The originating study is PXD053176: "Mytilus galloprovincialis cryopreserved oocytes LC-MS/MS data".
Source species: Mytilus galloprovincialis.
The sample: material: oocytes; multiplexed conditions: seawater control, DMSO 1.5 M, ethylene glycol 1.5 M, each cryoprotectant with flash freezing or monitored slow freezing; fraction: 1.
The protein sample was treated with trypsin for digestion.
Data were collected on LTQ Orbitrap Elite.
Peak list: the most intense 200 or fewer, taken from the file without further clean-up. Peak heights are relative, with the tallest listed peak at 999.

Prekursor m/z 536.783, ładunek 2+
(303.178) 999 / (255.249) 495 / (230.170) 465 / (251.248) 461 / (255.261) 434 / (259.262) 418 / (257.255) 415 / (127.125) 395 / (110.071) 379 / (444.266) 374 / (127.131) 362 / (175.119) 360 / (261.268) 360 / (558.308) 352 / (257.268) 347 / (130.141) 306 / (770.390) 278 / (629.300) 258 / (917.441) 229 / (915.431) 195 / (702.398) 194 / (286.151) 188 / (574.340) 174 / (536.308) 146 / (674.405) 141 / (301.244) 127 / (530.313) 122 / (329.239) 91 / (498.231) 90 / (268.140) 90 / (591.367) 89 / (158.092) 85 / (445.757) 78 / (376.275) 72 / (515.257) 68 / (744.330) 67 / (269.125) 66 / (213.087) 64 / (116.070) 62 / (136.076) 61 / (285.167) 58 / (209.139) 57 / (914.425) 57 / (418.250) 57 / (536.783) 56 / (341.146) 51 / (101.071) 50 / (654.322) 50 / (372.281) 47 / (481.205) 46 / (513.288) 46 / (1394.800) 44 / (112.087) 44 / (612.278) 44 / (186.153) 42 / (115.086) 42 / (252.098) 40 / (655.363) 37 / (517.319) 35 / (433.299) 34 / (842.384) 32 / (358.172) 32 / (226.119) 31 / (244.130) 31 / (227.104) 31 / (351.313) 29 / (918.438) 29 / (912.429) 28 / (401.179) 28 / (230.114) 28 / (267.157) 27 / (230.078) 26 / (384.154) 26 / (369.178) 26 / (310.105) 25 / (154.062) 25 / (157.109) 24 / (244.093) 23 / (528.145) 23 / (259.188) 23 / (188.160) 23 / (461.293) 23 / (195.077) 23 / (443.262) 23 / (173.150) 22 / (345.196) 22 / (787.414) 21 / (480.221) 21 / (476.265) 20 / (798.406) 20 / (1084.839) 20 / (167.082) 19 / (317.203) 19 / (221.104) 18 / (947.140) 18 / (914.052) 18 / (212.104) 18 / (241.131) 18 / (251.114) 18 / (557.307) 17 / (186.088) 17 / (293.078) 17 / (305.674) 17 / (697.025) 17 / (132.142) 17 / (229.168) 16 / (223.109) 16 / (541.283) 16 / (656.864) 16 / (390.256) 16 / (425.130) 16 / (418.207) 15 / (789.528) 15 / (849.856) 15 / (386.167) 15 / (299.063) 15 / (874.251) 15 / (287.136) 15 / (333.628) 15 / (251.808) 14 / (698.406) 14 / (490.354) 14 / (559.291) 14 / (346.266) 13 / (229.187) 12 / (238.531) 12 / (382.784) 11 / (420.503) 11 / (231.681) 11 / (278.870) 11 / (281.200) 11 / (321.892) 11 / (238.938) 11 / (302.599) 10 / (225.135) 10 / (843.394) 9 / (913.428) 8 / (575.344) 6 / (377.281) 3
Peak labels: 175.119 is y1 +R | 303.178 is y2 +Q | 418.207 is y3 +D | 515.257 is y4 +P | 629.300 is y5 +N | 744.330 is y6 +D | 329.239 is b1 +(tmt)-V | 444.266 is b2 +D | 558.308 is b3 +N | 655.363 is b4 +P | 770.390 is b5 +D | 157.109 is y1-H2O | 158.092 is y1-NH3 | 285.167 is y2-H2O | 286.151 is y2-NH3 | 401.179 is y3-NH3 | 498.231 is y4-NH3 | 612.278 is y5-NH3 | 541.283 is b3-NH3 | 301.244 is a1 | 530.313 is a3 | 536.783 is prec(2+) | 341.146 is int. PDQ | 101.071 is immonium Q | 112.087 is immonium R-NH3 | 230.170 is intact tag | 127.125 is reporter | 127.131 is reporter | 130.141 is reporter
Peptide candidates:
1. (tmt)-VDNPDQR | very high